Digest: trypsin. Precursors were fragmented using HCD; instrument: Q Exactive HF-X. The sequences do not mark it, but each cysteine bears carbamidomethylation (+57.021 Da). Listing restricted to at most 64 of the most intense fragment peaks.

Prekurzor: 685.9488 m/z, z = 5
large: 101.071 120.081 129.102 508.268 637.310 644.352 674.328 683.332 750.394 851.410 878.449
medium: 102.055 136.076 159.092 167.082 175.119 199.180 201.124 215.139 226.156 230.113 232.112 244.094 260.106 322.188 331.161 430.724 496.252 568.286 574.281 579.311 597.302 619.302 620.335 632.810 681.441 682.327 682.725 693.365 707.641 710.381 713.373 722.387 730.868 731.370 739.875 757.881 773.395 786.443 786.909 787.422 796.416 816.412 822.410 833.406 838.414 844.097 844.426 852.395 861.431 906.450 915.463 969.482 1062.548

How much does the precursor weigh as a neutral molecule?
Subtract 1.00728 from the m/z and multiply the result by 5: 3424.708 Da.

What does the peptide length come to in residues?
28 amino acid residues.

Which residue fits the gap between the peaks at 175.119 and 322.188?
A gap of 147.069 fits phenylalanine (F), residue mass 147.068.

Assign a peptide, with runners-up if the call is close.
CVIKHPNGTQETILLNHTFNETQIEWFR - 0.99

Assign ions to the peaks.
101.071  imm(Q)
102.055  imm(E)
120.081  imm(F)
159.092  imm(W)
175.119  y1
215.139  int TI
230.113  int TQ
232.112  a2
244.094  int NE
260.106  b2
322.188  y2
430.724  y6-H2O++
508.268  y3
568.286  b10++
619.302  y4-H2O
620.335  b5-H2O
632.810  b11++
637.310  y4
674.328  b12-H2O++
683.332  b12++
730.868  b13-H2O++
731.370  b13-H2O++ iso1
739.875  b13++
750.394  y5
773.395  b20+++
796.416  b14++
816.412  b21+++
852.395  y13-H2O++
861.431  y6-NH3
878.449  y6

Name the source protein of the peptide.
Aconitate hydratase, mitochondrial (Aco2, Q99KI0), residues 740 to 767.